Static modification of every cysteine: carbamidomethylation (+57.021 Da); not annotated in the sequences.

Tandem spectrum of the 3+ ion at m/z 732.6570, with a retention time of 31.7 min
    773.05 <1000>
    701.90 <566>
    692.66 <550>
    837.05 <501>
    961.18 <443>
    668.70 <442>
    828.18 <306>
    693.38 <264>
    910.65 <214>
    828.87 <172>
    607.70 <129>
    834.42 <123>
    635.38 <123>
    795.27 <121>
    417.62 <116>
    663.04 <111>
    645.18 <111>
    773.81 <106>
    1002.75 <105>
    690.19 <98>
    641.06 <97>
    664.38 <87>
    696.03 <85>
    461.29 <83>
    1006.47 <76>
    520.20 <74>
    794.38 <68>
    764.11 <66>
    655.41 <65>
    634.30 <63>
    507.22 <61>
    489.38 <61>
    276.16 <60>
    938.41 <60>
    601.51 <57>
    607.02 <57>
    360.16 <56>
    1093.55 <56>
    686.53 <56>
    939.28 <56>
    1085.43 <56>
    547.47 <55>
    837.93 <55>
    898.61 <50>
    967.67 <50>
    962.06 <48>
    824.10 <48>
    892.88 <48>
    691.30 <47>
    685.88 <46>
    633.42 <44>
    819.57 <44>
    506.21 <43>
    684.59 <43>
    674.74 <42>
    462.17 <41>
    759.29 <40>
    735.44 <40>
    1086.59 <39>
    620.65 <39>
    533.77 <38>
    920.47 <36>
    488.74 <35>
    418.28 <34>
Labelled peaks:
- b2, 276.16
- b3-NH3, 360.16
- y9²⁺, 417.62
- b4-H2O, 506.21
- b4-NH3, 507.22
- y5, 520.20
- y12²⁺, 547.47
- y18³⁺, 607.70
- y6, 633.42
- b5-H2O, 634.30
- y19³⁺, 641.06
- y14²⁺, 664.38
- y7 or y20³⁺, 690.19
- y15²⁺, 692.66
- y16²⁺, 773.05
- b6-H2O, 794.38
- b6-NH3, 795.27
- y9, 834.42
- y17²⁺, 837.05
- y18²⁺, 910.65
- b8-H2O, 938.41
- y19²⁺, 961.18
- y11, 1006.47
- b9-H2O, 1085.43
- b9-H2O 13C, 1086.59
- y12, 1093.55
First choice: QFTFQCGSFSGDGSGLHHAVG 99%
PTMs: only the fixed ones
Theoretical neutral mass: 2194.9491 Da
Mass error: +0.1 ppm
Intensity explained: 54%
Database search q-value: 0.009
Protein match: Lipoprotein (MXAN_2710, Q1D8U6)
Location: 153-173
Observed mass: 2194.949 Da
Residues whose order the peaks leave open: Q1-F2, S8-F9, G11-D12, G13-G15, H17-G21

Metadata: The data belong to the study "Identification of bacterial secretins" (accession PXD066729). Recorded for this sample: material: cell envelope. Proteolytic enzyme: trypsin. The measurements used LTQ Orbitrap Elite as the mass spectrometer and CID for fragmentation. The fragment scans are low resolution (about ±0.5 m/z).